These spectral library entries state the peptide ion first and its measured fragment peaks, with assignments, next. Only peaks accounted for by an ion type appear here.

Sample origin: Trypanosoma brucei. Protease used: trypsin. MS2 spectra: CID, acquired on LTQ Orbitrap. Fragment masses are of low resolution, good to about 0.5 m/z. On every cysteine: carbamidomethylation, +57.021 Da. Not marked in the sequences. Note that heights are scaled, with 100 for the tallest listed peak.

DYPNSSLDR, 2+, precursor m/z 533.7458
1) [251.09, 20] (a2)
2) [272.26, 10] (y2-H2O)
3) [279.05, 14] (b2)
4) [376.24, 6] (b3)
5) [394.81, 100] (y7++)
6) [524.55, 17] (parent-H2O++)
7) [691.46, 4] (y6)
8) [788.38, 55] (y7)
9) [789.45, 9] (y7 iso1)
Conf.: fairly high, 95%

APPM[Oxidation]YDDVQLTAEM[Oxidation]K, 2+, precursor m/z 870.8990
1) [294.15, 10] (y2)
2) [468.28, 6] (y8++)
3) [494.19, 9] (y4)
4) [595.42, 46] (y5)
5) [596.22, 11] (y5 iso1)
6) [691.25, 22] (b6)
7) [708.46, 24] (y6)
8) [786.78, 100] (y13++)
9) [826.59, 35] (y14-H2O++)
10) [835.43, 77] (y14++)
11) [935.44, 17] (y8)
12) [1033.66, 23] (b9 or y9-NH3)
13) [1050.62, 17] (y9)
14) [1128.70, 18] (b10-H2O)
15) [1229.49, 9] (b11-H2O)
16) [1318.46, 10] (b12)
17) [1447.61, 15] (b13)
18) [1572.53, 85] (y13)
19) [1573.58, 33] (y13 iso1)
Conf.: high, 99%

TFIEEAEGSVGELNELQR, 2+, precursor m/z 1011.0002
1) [303.07, 7] (y2)
2) [545.48, 14] (y4)
3) [620.28, 4] (b5)
4) [659.43, 52] (y5)
5) [755.39, 4] (y6-NH3)
6) [772.47, 27] (y6)
7) [773.44, 9] (y6 iso1)
8) [820.32, 22] (b7)
9) [859.48, 6] (b8-H2O)
10) [901.42, 17] (y7)
11) [946.53, 8] (b9-H2O)
12) [958.50, 100] (y8)
13) [959.59, 23] (y8 iso1)
14) [964.53, 12] (b9)
15) [1045.59, 35] (b10-H2O)
16) [1057.60, 15] (y9)
17) [1063.40, 18] (b10)
18) [1120.33, 5] (b11)
19) [1144.69, 15] (y10)
20) [1201.64, 27] (y11)
21) [1202.70, 17] (y11 iso1)
22) [1249.54, 15] (b12)
23) [1330.41, 9] (y12)
24) [1362.52, 11] (b13)
25) [1401.65, 11] (y13)
26) [1402.70, 8] (y13 iso1)
27) [1829.74, 6] (b17-NH3)
28) [1846.79, 9] (b17)
29) [1847.92, 6] (b17 iso1)
Conf.: high, 99%

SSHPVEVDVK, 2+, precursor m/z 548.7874
1) [228.12, 6] (y2-H2O)
2) [246.26, 49] (y2)
3) [312.19, 14] (b3)
4) [460.28, 11] (y4)
5) [461.80, 41] (y8++)
6) [540.04, 17] (parent-H2O++)
7) [736.33, 4] (b7)
8) [785.40, 100] (y7)
9) [786.43, 21] (y7 iso1)
10) [823.40, 3] (a8)
11) [851.30, 89] (b8)
12) [852.33, 37] (b8 iso1)
13) [922.62, 3] (y8)
14) [950.52, 13] (b9)
Conf.: high, 99%